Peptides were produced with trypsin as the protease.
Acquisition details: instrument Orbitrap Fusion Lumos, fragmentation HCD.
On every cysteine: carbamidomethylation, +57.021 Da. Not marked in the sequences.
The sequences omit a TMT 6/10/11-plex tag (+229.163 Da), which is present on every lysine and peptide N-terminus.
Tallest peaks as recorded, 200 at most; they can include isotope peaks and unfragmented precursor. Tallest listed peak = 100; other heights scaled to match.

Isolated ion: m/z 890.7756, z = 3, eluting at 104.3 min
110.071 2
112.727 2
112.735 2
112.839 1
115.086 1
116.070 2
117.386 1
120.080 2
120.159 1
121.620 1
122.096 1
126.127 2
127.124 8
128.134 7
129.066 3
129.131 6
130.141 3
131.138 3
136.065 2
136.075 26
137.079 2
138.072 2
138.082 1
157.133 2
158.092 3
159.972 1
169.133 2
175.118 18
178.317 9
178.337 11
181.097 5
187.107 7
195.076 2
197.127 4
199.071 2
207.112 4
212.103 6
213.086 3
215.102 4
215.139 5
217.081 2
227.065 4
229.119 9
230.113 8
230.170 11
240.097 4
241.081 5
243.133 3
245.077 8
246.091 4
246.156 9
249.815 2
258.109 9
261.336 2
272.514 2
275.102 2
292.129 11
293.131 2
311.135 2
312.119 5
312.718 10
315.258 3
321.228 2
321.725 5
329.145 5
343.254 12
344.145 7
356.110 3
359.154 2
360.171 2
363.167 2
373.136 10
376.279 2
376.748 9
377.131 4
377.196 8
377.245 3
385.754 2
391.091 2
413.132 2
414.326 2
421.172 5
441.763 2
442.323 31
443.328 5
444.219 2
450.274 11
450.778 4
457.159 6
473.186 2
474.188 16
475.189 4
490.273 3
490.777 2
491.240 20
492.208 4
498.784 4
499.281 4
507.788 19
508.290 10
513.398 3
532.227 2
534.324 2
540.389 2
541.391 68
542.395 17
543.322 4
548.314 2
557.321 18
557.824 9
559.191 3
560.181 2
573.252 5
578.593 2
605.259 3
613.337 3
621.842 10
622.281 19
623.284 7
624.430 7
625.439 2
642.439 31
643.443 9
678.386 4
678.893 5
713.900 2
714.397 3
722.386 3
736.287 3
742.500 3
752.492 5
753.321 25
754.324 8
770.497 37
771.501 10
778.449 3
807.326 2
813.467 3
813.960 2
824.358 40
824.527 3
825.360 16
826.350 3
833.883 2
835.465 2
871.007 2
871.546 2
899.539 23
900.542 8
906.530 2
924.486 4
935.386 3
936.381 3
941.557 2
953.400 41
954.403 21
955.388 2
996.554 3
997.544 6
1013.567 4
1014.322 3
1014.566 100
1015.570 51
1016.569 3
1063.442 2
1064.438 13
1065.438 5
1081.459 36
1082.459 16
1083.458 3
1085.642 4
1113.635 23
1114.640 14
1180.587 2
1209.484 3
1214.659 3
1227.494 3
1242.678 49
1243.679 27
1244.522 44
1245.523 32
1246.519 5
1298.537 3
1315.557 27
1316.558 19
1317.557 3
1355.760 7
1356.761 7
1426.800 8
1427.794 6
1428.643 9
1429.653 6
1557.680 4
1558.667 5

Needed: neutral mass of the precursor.
2669.305 Da, the result of (m/z minus 1.00728) times 3.

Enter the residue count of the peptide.
Length: 21 residues.

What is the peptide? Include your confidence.
LVVTQEDVELAYQEAMMNMAR
Match confidence: confident
Also possible: -

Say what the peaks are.
126.127 = reporter | 127.124 = reporter | 128.134 = reporter | 129.131 = reporter | 130.141 = reporter | 131.138 = reporter | 136.075 = imm Y | 137.079 = imm Y isotope | 158.092 = y1-NH3 | 175.118 = y1 | 187.107 = int DV-CO | 212.103 = int TQ-H2O | 215.102 = int DV | 215.139 = int EL-CO | 217.081 = int ED-CO | 227.065 = int ED-H2O | 229.119 = int VE | 230.113 = int TQ | 230.170 = cleaved tag | 240.097 = int QE-H2O | 243.133 = int EL | 245.077 = int ED | 246.091 = int MN | 246.156 = y2 | 258.109 = int QE | 292.129 = int YQ | 293.131 = int YQ isotope | 311.135 = int QEA-H2O | 315.258 = a1 | 329.145 = int QEA | 343.254 = b1 | 344.145 = int EDV | 359.154 = int TQE | 360.171 = y3-NH3 | 363.167 = int AYQ | 373.136 = int QED | 377.131 = int MMN | 377.196 = y3 | 414.326 = a2 | 421.172 = int YQE | 442.323 = b2 | 443.328 = b2 isotope | 473.186 = int EDVE | 491.240 = y4 | 492.208 = int AYQE | 513.398 = a3 | 532.227 = y9-H2O^2 | 541.391 = b3 | 542.395 = b3 isotope | 605.259 = y5-NH3 | 622.281 = y5 | 623.284 = y5 isotope | 624.430 = b4-H2O | 625.439 = b4-H2O isotope | 642.439 = b4 | 643.443 = b4 isotope | 736.287 = y6-NH3 | 742.500 = a5 | 752.492 = b5-H2O | 753.321 = y6 | 754.324 = y6 isotope | 770.497 = b5 | 771.501 = b5 isotope | 807.326 = y7-NH3 | 824.358 = y7 | 825.360 = y7 isotope | 871.546 = a6 | 899.539 = b6 | 900.542 = b6 isotope | 935.386 = y8-H2O | 953.400 = y8 | 954.403 = y8 isotope | 996.554 = b7-H2O | 997.544 = b7-NH3 | 1014.566 = b7 | 1015.570 = b7 isotope | 1016.569 = b7 2nd isotope | 1063.442 = y9-H2O | 1064.438 = y9-NH3 | 1065.438 = y9-NH3 isotope | 1081.459 = y9 | 1082.459 = y9 isotope | 1083.458 = y9 2nd isotope | 1085.642 = a8 | 1113.635 = b8 | 1114.640 = b8 isotope | 1227.494 = y10-NH3 | 1242.678 = b9 | 1243.679 = b9 isotope | 1244.522 = y10 | 1245.523 = y10 isotope | 1246.519 = y10 2nd isotope | 1298.537 = y11-NH3 | 1315.557 = y11 | 1316.558 = y11 isotope | 1317.557 = y11 2nd isotope | 1355.760 = b10 | 1356.761 = b10 isotope | 1426.800 = b11 | 1427.794 = b11 isotope | 1428.643 = y12 | 1429.653 = y12 isotope | 1557.680 = y13

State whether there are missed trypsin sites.
None were missed.